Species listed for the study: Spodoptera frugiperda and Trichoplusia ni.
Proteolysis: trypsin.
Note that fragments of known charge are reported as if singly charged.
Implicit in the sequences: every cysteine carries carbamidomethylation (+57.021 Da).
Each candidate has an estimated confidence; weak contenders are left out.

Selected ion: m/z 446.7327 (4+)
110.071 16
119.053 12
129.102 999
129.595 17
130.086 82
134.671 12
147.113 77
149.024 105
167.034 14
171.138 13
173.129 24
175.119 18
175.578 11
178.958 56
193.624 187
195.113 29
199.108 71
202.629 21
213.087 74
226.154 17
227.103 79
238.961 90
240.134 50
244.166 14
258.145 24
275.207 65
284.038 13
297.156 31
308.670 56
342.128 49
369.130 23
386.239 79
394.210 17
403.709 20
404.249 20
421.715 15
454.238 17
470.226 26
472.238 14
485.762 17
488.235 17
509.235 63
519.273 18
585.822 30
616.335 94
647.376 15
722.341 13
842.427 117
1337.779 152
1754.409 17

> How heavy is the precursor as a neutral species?
1782.902 Da. Working: subtract the proton mass 1.00728 from the m/z, then multiply by 4.

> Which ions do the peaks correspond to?
y1 +K at 147.113, y2 +K at 275.207, y3 +E at 404.249, y3^2 at 202.629, y4 +D at 519.273, y5 +P at 616.335, y5^2 at 308.670, y7 +PE at 842.427, y7^2 at 421.715, y8^2 +K at 485.762, y10^2 +SI at 585.822, y1-18 at 129.102, y1-17 at 130.086, y2-17^2 at 129.595, y3-18 at 386.239, y3-18^2 at 193.624, b3-18 at 297.156, b4-18 at 394.210, b5-18 at 509.235, internal EPD at 342.128, internal PDEK at 470.226

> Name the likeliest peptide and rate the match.
EGKPDSSIKPEPDEKK
Confidence in the match: 95%

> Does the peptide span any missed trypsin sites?
The number of missed sites is 1: after K15.

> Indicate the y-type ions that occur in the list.
y1, y2, y3, y4, y5, y7, y8 and y10.